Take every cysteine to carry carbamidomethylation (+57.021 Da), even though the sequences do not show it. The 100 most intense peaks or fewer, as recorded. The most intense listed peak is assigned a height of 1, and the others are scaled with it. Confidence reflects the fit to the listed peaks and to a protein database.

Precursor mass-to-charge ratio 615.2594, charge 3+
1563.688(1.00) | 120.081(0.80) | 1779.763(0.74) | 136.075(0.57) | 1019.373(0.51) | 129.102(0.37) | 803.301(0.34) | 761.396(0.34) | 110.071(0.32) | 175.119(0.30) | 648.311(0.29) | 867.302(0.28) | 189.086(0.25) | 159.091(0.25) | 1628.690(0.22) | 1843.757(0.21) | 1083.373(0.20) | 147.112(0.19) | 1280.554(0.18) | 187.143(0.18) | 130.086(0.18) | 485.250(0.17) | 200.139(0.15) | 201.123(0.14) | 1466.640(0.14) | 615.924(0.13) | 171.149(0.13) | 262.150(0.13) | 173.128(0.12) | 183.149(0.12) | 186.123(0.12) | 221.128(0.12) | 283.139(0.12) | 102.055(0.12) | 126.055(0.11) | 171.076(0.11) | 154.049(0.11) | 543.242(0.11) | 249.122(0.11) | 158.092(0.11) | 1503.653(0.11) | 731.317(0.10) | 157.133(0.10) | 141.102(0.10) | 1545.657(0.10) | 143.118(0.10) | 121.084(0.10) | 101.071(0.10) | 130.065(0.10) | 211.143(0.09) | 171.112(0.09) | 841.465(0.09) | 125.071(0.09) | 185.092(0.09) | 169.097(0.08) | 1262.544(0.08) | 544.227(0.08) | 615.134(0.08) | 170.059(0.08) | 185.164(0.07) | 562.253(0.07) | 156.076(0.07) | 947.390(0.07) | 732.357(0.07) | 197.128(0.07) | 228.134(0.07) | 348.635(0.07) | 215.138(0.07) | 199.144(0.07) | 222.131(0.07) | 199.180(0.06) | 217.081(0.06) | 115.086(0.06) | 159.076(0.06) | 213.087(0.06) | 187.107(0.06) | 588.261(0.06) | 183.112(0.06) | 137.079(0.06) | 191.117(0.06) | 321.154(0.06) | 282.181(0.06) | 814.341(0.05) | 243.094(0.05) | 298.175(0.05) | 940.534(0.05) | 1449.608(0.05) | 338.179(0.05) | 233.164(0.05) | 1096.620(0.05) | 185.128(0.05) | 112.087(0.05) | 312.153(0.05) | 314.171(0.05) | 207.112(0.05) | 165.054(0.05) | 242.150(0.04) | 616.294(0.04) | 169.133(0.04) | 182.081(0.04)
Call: SEPWSVM[Oxidation]PDLYFYR and a calcium ion in place of two protons (+37.947 Da), position not fixed by the fragments
ID confidence: 30%
Next best: n/a
Observed mass: 1842.756 Da
Interpreted peaks:
mz,ion
1563.688,y12-CH4SO
120.081,Imm-F
136.075,Imm-Y
1019.373,b9-CH4SO
761.396,y5
175.119,y1
648.311,y4
189.086,a2
159.091,Imm-W
1843.757,p
1083.373,b9
1280.554,y10-CH4SO
485.250,y3
1466.640,y11-CH4SO
102.055,Imm-E
158.092,y1-NH3
121.084,Imm-F M+1
217.081,b2
137.079,Imm-Y M+1
321.154,y2-NH3
814.341,y12++
338.179,y2
112.087,Imm-R-NH3

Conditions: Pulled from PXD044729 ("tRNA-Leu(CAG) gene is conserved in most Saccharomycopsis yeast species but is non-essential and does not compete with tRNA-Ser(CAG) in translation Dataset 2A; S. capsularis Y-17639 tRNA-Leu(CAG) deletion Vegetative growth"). Sample species: Saccharomycopsis capsularis. Experimental condition: strain: NRRL Y-17639; genotype: tRNA-Leu(CAG) deletion; material: cells; medium: YPD agar; time: 3 days vegetative growth. Protein cleavage by trypsin. The instrument was Q Exactive. Note that fragments of known charge are reported as if singly charged.